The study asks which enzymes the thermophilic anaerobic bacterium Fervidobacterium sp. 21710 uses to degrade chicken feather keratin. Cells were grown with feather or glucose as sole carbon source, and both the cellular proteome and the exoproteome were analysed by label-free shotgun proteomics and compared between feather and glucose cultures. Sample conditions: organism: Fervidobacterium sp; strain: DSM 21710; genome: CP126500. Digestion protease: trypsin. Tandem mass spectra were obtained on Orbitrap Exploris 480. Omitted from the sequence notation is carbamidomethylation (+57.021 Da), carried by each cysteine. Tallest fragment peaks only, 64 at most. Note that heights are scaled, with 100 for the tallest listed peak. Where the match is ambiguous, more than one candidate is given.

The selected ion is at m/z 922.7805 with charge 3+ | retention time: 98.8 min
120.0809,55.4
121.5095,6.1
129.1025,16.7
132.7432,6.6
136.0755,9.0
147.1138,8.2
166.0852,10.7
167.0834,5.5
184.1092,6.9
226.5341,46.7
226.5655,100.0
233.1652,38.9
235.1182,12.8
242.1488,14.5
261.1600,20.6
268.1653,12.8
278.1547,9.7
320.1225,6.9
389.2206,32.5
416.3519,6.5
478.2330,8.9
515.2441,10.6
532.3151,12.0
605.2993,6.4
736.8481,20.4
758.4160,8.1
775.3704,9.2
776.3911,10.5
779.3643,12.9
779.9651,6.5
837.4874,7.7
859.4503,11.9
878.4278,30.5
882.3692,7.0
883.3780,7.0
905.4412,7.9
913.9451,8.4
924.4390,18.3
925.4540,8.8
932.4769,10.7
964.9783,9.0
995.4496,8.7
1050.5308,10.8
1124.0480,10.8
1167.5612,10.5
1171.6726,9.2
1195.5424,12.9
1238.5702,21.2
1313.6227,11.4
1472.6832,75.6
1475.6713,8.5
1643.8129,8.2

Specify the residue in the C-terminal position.
Lysine (K)

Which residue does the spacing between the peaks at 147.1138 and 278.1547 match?
Delta = 131.0409; match: methionine (M) (residue mass 131.0405).

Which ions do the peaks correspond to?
{"147.1138": "y1 +K", "278.1547": "y2 +M", "478.2330": "y4 +AE", "776.3911": "y7 +NAL", "905.4412": "y8 +E", "1238.5702": "y11 +ADF", "1472.6832": "y13 +PH", "736.8481": "y13^2+", "878.4278": "y16^2+ +LGI", "913.9451": "y17^2+ +A", "1124.0480": "y21^2+", "261.1600": "b2 +FL", "389.2206": "b3 +Q", "129.1025": "y1-18", "233.1652": "a2", "235.1182": "PH internal", "242.1488": "LQ internal", "268.1653": "GIP internal", "320.1225": "FGD internal", "120.0809": "Imm-F"}

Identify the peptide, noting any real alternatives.
1. FLQMFGDTALGIPHADFENALAEMK (confidence 0.99)

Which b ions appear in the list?
b2 and b3.

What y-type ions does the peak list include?
y1, y2, y4, y7, y8, y11, y13, y16, y17 and y21.